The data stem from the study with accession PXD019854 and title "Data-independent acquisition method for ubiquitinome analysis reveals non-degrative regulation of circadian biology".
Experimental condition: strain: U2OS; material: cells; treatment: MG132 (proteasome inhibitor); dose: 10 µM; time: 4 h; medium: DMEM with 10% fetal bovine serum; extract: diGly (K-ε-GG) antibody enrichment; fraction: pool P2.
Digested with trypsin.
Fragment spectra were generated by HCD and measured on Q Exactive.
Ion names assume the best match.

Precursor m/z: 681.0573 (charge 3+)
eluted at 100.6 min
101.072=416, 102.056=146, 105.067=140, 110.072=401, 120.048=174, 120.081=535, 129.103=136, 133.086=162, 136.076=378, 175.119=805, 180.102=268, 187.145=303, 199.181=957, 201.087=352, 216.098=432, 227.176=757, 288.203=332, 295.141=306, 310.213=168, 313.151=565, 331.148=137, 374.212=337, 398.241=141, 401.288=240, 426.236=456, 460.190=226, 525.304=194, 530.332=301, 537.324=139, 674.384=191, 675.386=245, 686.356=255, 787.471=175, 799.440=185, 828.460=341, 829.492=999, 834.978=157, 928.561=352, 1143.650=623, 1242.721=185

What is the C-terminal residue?
The residue is arginine (R).

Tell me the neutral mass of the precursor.
Result 2040.150 Da; calc: (m/z − 1.00728) × 3.

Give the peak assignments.
  175.12 y1 +R
  288.20 y2 +L
  401.29 y3 +L
  530.33 y4 +E
  829.49 y6 +GK[GG]
  928.56 y7 +V
  1143.65 y9 +SQ
  1242.72 y10 +V
  227.18 b2 +LL
  374.21 b3 +M[Oxidation]
  686.36 b6 +PSQ
  799.44 b7 +L
  310.21 b3-CH4SO
  199.18 a2
  675.39 p-NH3+++
  216.10 internal SQ
  295.14 internal PSQ-H2O
  313.15 internal PSQ
  426.24 internal PSQL
  460.19 internal M[Oxidation]PSQ
  525.30 internal PSQLV
  101.07 Q immonium
  102.06 E immonium

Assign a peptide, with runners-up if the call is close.
LLM[Oxidation]PSQLVSQVGK[GG]ELLR
Probability correct: 99%

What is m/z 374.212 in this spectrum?
It is b3 at m/z 374.212: the first 3 residues (LLM), charge 1+.

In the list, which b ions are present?
b2, b3, b6 and b7.